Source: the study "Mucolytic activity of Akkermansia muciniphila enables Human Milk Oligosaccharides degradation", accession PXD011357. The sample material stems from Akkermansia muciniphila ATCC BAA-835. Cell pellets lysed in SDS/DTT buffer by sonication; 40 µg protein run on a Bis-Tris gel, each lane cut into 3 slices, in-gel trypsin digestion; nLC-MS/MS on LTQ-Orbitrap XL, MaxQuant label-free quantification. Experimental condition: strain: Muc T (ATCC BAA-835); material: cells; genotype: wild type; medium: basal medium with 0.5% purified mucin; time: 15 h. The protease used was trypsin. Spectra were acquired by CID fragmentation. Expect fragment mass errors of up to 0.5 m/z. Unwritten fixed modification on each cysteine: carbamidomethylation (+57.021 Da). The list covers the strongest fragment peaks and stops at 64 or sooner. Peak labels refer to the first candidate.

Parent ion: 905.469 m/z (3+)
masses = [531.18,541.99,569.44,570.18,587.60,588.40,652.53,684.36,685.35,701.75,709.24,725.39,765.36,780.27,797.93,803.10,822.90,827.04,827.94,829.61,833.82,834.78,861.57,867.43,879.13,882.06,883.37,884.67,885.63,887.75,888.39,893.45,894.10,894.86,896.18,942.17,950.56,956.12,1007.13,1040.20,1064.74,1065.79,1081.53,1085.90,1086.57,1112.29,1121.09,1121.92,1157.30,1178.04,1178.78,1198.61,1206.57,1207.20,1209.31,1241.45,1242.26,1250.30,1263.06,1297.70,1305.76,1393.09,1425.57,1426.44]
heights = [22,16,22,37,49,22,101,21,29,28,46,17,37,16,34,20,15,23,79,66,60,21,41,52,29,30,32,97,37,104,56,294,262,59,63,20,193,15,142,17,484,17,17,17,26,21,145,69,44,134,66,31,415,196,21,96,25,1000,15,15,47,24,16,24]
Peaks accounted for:
- y(11)^2, 652.53
- y(13)^2 +LI, 765.36
- y(14)^2 +Q, 829.61
- y(15)^2 +E, 894.10
- y(16)^2 +I, 950.56
- y(17)^2 +L, 1007.13
- y(18)^2 +D, 1064.74
- y(19)^2 +L, 1121.09
- y(20)^2 +N, 1178.04
- y(21)^2 +G, 1206.57
- y(22)^2 +S, 1250.30
- b(21)^2, 1157.30
- b(6)-17, 570.18
- b(7)-18, 684.36
- b(7)-17, 685.35
- y(22)-18^2 or y(22)-17^2, 1241.45
Sequence: NTSGNLDLIEQLIENTRGESQQVR - strong
Modifications: none
Theoretical neutral mass: 2713.3631 Da
Cleavages seen: 12 of 23
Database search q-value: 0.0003
From protein: Type II and III secretion system protein (Amuc_1098, B2UR39)
Protein's organism: Akkermansia muciniphila